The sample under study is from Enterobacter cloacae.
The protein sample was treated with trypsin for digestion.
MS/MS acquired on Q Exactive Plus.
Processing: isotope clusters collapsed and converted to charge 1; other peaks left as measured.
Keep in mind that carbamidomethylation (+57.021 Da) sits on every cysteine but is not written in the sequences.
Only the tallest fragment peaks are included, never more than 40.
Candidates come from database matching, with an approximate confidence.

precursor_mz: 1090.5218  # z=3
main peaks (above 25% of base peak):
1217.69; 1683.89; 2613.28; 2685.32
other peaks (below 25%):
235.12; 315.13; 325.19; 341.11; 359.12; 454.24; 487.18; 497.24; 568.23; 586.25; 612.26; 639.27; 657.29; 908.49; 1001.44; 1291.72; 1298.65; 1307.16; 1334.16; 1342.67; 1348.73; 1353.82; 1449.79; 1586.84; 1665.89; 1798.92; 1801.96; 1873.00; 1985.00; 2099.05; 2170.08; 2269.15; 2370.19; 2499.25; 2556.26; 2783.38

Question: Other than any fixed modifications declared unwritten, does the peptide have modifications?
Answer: No, none.

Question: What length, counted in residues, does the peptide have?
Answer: 31 amino acid residues.

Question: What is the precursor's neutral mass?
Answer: Computed: 3268.544 Da. Method: (m/z − 1.00728) × 3.

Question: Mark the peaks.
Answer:
  908.49 y_8
  1217.69 y_11
  1348.73 y_12
  1449.79 y_13
  1586.84 y_14
  1683.89 y_15
  1798.92 y_16
  1985.00 y_17
  2099.05 y_18
  2170.08 y_19
  2269.15 y_20
  2370.19 y_21
  2499.25 y_22
  2556.26 y_23
  2613.28 y_24
  1307.16 y_24^2
  1342.67 y_25^2
  2783.38 y_26
  359.12 b_4
  487.18 b_5
  586.25 b_6
  657.29 b_7
  1665.89 y_15-H2O
  1298.65 y_24-NH3^2
  1334.16 y_25-NH3^2
  341.11 b_4-H2O
  568.23 b_6-H2O
  639.27 b_7-H2O
  235.12 PH internal
  315.13 GEQ internal

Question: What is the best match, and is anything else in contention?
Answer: GDGEQVAGGETVANWDPHTMPVITEVSGFIR, probability 0.99

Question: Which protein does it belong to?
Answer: DNA-directed RNA polymerase subunit beta' (rpoC, A0A7H8UAG5), residues 1006 to 1036.